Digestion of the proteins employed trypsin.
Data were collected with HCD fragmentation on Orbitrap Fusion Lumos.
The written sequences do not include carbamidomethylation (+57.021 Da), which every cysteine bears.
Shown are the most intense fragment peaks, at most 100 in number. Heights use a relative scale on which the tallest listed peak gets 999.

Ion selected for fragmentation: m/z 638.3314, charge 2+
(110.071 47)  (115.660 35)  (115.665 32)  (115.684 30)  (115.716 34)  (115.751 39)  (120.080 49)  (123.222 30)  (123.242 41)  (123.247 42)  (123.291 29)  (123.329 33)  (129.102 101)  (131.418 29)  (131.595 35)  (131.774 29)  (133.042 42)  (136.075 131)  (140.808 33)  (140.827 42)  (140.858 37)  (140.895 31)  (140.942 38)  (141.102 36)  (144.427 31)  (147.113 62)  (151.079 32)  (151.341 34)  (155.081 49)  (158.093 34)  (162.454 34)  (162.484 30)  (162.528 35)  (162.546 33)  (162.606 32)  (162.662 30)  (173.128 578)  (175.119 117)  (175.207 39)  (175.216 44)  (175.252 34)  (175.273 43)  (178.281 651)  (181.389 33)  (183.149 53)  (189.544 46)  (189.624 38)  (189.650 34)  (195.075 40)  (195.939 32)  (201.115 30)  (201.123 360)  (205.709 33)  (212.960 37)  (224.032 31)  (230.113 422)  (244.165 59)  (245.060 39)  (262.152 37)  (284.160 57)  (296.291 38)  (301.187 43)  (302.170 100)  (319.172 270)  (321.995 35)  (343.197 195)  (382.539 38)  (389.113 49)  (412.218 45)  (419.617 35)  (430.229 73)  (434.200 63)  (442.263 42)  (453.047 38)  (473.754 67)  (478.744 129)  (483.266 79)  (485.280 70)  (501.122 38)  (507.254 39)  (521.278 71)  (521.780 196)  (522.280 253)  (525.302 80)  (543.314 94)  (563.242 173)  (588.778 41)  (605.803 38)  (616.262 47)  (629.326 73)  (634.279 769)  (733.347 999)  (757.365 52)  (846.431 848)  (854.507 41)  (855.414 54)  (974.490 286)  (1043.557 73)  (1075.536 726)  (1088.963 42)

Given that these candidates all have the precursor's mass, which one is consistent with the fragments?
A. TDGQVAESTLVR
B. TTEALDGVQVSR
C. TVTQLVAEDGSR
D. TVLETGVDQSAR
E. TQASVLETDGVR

C; TVTQLVAEDGSR. Matched fragment ions of the b and y series: 1 for A, 2 for B, 14 for C, 3 for D and 2 for E.

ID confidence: 0.99
Peaks accounted for:
175.119,y1
262.152,y2
319.172,y3
434.200,y4
563.242,y5
634.279,y6
733.347,y7
846.431,y8
974.490,y9
1075.536,y10
201.123,b2
302.170,b3
430.229,b4
543.314,b5
158.093,y1-17
616.262,y6-18
478.744,y9-18^2+
284.160,b3-18
412.218,b4-18
525.302,b5-18
173.128,a2
629.326,prec-18^2+
230.113,int TQ
343.197,int TQL
442.263,int VTQL